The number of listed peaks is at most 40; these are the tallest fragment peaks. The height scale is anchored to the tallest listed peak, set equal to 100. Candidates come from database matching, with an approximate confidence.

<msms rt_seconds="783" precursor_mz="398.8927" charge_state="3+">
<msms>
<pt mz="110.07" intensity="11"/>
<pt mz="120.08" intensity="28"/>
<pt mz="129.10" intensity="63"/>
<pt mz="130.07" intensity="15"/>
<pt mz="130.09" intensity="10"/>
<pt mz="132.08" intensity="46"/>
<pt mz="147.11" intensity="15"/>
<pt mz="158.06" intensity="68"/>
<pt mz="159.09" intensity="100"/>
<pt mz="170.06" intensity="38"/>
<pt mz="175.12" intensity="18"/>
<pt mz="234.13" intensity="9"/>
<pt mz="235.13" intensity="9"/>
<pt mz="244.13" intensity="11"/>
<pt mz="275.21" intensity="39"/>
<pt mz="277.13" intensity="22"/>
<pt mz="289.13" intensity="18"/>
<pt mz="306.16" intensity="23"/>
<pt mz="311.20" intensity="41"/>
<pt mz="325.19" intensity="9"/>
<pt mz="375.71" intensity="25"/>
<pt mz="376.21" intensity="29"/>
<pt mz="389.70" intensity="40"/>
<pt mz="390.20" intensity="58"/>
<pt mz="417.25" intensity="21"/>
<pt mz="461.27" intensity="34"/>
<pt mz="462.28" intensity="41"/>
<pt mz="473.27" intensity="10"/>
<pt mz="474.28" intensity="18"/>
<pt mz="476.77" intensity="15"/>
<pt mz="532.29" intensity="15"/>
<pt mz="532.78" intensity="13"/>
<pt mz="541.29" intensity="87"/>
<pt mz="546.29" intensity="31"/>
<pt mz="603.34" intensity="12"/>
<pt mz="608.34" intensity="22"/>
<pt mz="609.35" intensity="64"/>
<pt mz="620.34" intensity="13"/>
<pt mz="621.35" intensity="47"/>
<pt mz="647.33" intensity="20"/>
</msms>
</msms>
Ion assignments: 110.07 immonium H, 175.12 y1, 325.19 b5(2+), 417.25 y3, 476.77 y7(2+), 532.29 y8-H2O(2+), 532.78 y8-NH3(2+), 541.29 y8(2+), 546.29 y4
Best hit: IERLHELER (very high, 99%)
Modified residues: none | Theoretical neutral mass: 1193.6517 Da | Precursor error: +3.8 ppm | Share of listed intensity explained: 18% | Bond coverage: 5 of 8 | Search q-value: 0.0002 | Protein match: Small ribosomal subunit protein uS2 (rpsB, A0A1M6B2R9) | Protein positions: 111-119 | Observed mass: 1193.656 Da

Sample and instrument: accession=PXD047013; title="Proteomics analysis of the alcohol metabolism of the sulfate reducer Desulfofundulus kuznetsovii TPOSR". The biological source of the sample is Desulfofundulus sp. TPOSR. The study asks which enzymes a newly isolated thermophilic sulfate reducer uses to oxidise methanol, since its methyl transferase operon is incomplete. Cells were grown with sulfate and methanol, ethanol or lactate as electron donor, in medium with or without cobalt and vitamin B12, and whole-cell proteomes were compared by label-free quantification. Sample details: strain: TPOSR (DSM 110707); genome: GCF_011393055.1; material: cells; treatment: lactate (20 mM) as electron donor; time: mid-exponential phase. Protease used: trypsin. MS instrument: Orbitrap Exploris 480 | fragmentation: HCD.